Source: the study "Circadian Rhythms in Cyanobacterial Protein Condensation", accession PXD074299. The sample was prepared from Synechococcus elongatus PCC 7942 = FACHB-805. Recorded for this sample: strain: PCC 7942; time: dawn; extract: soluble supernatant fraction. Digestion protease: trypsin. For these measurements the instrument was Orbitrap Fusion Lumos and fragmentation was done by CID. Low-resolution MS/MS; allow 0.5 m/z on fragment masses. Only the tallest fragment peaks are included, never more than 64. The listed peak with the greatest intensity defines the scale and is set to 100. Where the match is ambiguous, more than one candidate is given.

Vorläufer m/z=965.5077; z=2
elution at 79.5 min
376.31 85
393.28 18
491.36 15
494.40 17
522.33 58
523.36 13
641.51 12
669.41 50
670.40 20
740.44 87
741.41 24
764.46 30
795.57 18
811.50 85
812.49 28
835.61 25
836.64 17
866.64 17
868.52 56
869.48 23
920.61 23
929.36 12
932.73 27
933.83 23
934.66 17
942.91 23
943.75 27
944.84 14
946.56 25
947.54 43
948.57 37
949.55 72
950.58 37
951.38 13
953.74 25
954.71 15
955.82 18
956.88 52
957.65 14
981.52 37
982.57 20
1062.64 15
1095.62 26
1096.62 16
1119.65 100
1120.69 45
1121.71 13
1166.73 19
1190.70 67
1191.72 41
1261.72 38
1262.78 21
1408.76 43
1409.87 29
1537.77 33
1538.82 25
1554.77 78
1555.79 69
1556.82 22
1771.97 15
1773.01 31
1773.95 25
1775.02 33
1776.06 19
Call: [TMT6plex]-YEFAAGLNAC[Carbamidomethyl]LDK[TMT6plex] 0.99
Mods: a TMT 6/10/11-plex tag on the N-terminus, carbamidomethylation on C10 and a TMT 6/10/11-plex tag on K13; Elemental formula: C81[13C]8H138N18[15N]2O25S; Mass error: -3.3 ppm; Order not fixed by the main ion series: C10-L11
Fragment matches: 376.31 y1 +K[TMT6plex], 491.36 y2 +D, 764.46 y4 +C[Carbamidomethyl]L, 835.61 y5 +A, 949.55 y6 +N, 1062.64 y7 +L, 1119.65 y8 +G, 1190.70 y9 +A, 1261.72 y10 +A, 1408.76 y11 +F, 1537.77 y12 +E, 393.28 b1 +[TMT6plex]-Y, 522.33 b2 +E, 669.41 b3 +F, 740.44 b4 +A, 811.50 b5 +A, 868.52 b6 +G, 981.52 b7 +L, 1095.62 b8 +N, 1166.73 b9 +A, 1554.77 b12 +C[Carbamidomethyl]LD, 494.40 a2, 641.51 a3, 956.88 precursor-18^2, 523.36 b2 isotope, 670.40 b3 isotope, 741.41 b4 isotope, 812.49 b5 isotope, 836.64 y5 isotope, 869.48 b6 isotope, 950.58 y6 isotope, 982.57 b7 isotope, 1096.62 b8 isotope, 1120.69 y8 isotope, 1191.72 y9 isotope, 1262.78 y10 isotope, 1409.87 y11 isotope, 1538.82 y12 isotope, 1555.79 b12 isotope